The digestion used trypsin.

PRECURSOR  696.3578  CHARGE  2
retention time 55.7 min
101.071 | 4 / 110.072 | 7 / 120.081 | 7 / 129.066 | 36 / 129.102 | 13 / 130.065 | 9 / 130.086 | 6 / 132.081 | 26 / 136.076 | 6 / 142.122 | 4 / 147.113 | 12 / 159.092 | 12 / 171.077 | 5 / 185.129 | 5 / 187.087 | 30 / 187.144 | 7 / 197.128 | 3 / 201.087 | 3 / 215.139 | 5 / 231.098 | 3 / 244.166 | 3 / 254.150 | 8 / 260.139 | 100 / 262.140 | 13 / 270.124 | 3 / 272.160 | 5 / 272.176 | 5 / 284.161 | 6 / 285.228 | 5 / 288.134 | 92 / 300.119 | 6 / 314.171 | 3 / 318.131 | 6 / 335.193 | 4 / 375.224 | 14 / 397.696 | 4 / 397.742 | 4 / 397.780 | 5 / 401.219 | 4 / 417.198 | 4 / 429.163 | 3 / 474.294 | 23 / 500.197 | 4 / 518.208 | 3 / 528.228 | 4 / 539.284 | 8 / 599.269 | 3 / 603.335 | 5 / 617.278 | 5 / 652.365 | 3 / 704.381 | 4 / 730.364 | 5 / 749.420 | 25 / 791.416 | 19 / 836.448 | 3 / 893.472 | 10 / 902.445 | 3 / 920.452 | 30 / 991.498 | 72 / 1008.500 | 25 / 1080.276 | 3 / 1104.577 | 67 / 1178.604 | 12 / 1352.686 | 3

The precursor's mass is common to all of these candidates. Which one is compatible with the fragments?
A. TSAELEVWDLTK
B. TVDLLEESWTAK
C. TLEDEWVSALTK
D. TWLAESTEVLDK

Select D (TWLAESTEVLDK). Match counts for b and y ions: 2 for A, 1 for B, 2 for C and 12 for D.

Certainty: 99%
Marked peaks: 129.10 (y1-H2O), 130.09 (y1-NH3), 147.11 (y1), 159.09 (Imm-W), 185.13 (internal LA), 201.09 (internal AE), 231.10 (internal TE), 260.14 (a2), 262.14 (y2), 270.12 (b2-H2O), 288.13 (b2), 300.12 (internal EST-H2O), 314.17 (internal LAE), 318.13 (internal EST), 375.22 (y3), 401.22 (b3), 417.20 (internal STEV), 474.29 (y4), 603.34 (y5), 704.38 (y6), 791.42 (y7), 902.45 (y8-H2O), 920.45 (y8), 991.50 (y9), 1104.58 (y10)
Likely interfering peptide: LTGLDGSPLGFTSK (2+), giving 215.14 (b2), 272.16 (b3), 335.19 (y3), 539.28 (y5), 652.37 (y6), 749.42 (y7), 836.45 (y8), 893.47 (y9), 1008.50 (y10), 1178.60 (y12)